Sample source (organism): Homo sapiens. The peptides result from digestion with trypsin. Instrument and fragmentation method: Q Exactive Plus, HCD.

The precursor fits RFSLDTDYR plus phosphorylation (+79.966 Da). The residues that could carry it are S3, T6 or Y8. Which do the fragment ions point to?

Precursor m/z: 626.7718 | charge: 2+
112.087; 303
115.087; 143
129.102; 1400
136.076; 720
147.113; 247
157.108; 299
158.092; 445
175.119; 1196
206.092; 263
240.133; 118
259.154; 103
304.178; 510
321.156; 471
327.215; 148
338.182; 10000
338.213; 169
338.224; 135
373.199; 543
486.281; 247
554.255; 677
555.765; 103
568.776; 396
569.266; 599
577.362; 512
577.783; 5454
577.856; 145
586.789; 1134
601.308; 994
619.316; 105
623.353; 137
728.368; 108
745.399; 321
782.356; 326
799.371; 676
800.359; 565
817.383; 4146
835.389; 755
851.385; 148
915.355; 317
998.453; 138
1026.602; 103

So it is S3: RFS[Phospho]LDTDYR. S3 fits y4 at 554.255 and y6 at 782.356; the alternative, T6, fails to. Take y2 at 338.182, y4 at 554.255 and y6 at 782.356: this evidence fits S3 and not Y8.

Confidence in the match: 0.99
Peaks accounted for: 175.119: y1; 338.182: y2; 554.255: y4; 782.356: y6; 304.178: b2; 915.355: b7; 157.108: y1-H2O; 158.092: y1-NH3; 321.156: y2-NH3; 851.385: y7-H3PO4; 998.453: y8-H3PO4; 373.199: b3-H3PO4; 486.281: b4-H3PO4; 601.308: b5-H3PO4; 817.383: b7-H3PO4; 577.783: precursor-H3PO4^2; 112.087: imm. R-NH3; 136.076: imm. Y